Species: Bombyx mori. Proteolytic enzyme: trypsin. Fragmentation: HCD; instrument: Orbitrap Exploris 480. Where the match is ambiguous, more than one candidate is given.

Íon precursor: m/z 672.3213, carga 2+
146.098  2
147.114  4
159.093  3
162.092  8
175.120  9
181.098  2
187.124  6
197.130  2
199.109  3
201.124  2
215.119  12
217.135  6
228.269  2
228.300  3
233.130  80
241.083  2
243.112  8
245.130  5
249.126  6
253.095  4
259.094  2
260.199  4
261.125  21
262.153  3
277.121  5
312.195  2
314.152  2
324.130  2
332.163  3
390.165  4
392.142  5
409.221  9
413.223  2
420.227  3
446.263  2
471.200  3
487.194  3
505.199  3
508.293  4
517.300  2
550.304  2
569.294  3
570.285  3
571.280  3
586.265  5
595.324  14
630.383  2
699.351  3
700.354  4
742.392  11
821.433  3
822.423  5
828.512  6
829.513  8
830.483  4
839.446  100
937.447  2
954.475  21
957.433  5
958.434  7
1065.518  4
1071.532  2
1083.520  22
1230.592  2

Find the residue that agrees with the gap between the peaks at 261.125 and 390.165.
For a gap of 129.040, the match is glutamate (E), with residue mass 129.043.

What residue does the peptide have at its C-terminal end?
Arginine (R)

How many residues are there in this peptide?
Number of residues: 11.

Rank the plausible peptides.
  [Acetyl]-AFEDPFSVFSR, fairly high, 85%
  something unlisted, very low, 15%

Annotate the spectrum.
175.120 y_1; 217.135 internal-PF-28; 233.130 a_2; 243.112 b_2-18; 245.130 internal-PF; 249.126 internal-FE-28; 261.125 b_2; 262.153 y_2; 277.121 internal-FE; 314.152 internal-PFS-18; 332.163 internal-PFS; 390.165 b_3; 409.221 y_3; 420.227 y_7(2+); 505.199 b_4; 508.293 y_4; 595.324 y_5; 742.392 y_6; 821.433 y_7-18; 822.423 y_7-17; 839.446 y_7; 937.447 y_8-17; 954.475 y_8; 1065.518 y_9-18; 1083.520 y_9; 1230.592 y_10

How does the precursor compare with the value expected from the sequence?
The calculated value is m/z 672.3170, and the resulting error is +6.5 ppm.

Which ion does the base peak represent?
The signal at m/z 839.446 corresponds to y_7, namely the last 7 residues (PFSVFSR), charge 1+.